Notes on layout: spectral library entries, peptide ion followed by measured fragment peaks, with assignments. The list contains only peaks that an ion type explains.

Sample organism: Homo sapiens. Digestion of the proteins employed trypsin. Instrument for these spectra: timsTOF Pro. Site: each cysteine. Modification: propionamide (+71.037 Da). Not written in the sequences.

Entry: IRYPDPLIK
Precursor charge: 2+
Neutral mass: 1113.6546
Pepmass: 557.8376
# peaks
(253.167,7) <b2-17>
(260.200,8) <y2>
(371.697,4) <b6^2+>
(405.257,2) <a3>
(433.255,4) <b3>
(470.337,29) <y4>
(484.778,2) <b8^2+>
(627.328,3) <b5-18>
(645.338,100) <b5>
(682.415,4) <y6>
(742.389,20) <b6>
(827.477,29) <y7-18>
(845.477,4) <y7>
(855.473,55) <b7>
(940.562,13) <a8>
(968.552,4) <b8>
Estimated confidence: 98%

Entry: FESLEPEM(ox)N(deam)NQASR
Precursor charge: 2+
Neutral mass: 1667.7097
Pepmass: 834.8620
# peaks
(244.141,3) <y2-18>
(249.124,6) <a2>
(277.118,12) <b2>
(312.159,4) <int ESL-18>
(330.169,12) <int ESL>
(346.143,13) <b3-18>
(364.153,20) <b3>
(459.222,10) <b4-18>
(461.253,5) <y4>
(475.187,10) <y8-17^2+>
(477.237,21) <b4>
(532.229,25) <y9^2+>
(575.288,4) <y5>
(578.282,22) <a5>
(588.271,22) <b5-18>
(606.276,26) <b5>
(688.302,4) <y12-17^2+>
(690.321,17) <y6>
(696.808,4) <y12^2+>
(761.341,4) <y13^2+>
(966.390,4) <y8>
(999.445,14) <y9-64>
(1063.448,100) <y9>
(1192.486,13) <y10>
Estimated confidence: 90%
Alternatives: FESLEPEM(ox)NN(deam)QASR (5%)

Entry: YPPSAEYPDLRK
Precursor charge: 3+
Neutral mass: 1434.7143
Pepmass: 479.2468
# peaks
(385.171,22) <int PSAE>
(385.220,4) <int DLR>
(396.227,3) <y6^2+>
(416.300,71) <y3>
(482.228,52) <int PPSAE>
(513.317,5) <y4-18>
(514.298,6) <y4-17>
(516.247,4) <b5>
(531.327,28) <y4>
(539.776,3) <y9^2+>
(548.234,22) <int PSAEY>
(579.304,10) <y10-18^2+>
(579.790,3) <y10-17^2+>
(588.310,20) <y10^2+>
(611.350,13) <y5-17>
(617.290,15) <a6>
(627.268,3) <b6-18>
(628.379,100) <y5>
(636.831,4) <y11^2+>
(645.290,21) <b6>
(774.409,3) <y6-17>
(791.440,35) <y6>
(920.478,13) <y7>
(991.519,22) <y8>
(1060.563,3) <y9-18>
(1078.555,28) <y9>
(1175.605,5) <y10>
Estimated confidence: 99%

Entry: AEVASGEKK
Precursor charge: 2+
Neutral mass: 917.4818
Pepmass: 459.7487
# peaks
(275.212,6) <y2>
(300.159,6) <b3>
(345.143,9) <int ASGE>
(371.191,4) <b4>
(404.254,5) <y3>
(424.233,5) <y8^2+>
(440.213,3) <b5-18>
(451.235,5) <precursor-17^2+>
(548.305,57) <y5>
(601.330,11) <y6-18>
(602.325,4) <y6-17>
(619.343,100) <y6>
(700.397,6) <y7-18>
(718.411,99) <y7>
(847.450,11) <y8>
Estimated confidence: 99%